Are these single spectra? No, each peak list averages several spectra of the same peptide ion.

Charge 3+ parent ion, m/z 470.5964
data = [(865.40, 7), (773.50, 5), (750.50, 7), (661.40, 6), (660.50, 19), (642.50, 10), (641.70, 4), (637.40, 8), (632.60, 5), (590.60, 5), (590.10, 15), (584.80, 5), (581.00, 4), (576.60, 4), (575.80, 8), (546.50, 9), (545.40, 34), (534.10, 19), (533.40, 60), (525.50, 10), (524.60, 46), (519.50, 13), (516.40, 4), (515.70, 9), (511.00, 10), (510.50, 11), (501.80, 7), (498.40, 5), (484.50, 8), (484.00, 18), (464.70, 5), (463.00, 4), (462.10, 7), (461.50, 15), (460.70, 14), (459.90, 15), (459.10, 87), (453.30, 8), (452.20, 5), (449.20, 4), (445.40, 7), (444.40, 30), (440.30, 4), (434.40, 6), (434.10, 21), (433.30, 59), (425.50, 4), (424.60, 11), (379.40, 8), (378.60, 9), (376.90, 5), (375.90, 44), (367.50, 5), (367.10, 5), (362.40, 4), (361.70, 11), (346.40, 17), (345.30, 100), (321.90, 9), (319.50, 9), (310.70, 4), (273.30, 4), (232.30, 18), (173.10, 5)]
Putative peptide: KIHEELDTVIGR (99%)
PTMs: none
Chemical formula: C61H104N18O20
Intensity explained: 55%
Backbone bonds with an ion: 8 of 11
From protein: Cytochrome P450 1A2 (Cyp1a2, P04799)
Protein's organism: Rattus norvegicus
Order taken from the database: K1-I2, G11-R12
Annotation: y2+ 232.30, y3+ 345.30, y4+ 444.40, y5+ 545.40, y5++ 273.30, y6+ 660.50, y7+ 773.50, y9++ 516.40, y10++ 584.80, b5+ 637.40, b5++ 319.50, b6+ 750.50, b6++ 375.90, b7++ 433.30, b8++ 484.00, b9++ 533.40, b10++ 590.10, y6-H2O++ 321.90, b3-NH3+ 362.40, b9-H2O++ 524.60, y4+ M+1 445.40, y5+ M+1 546.50, y6+ M+1 661.40

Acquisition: Origin (species): Rattus norvegicus. How were the ions fragmented? By CID. Low-resolution MS/MS; allow 0.5 m/z on fragment masses.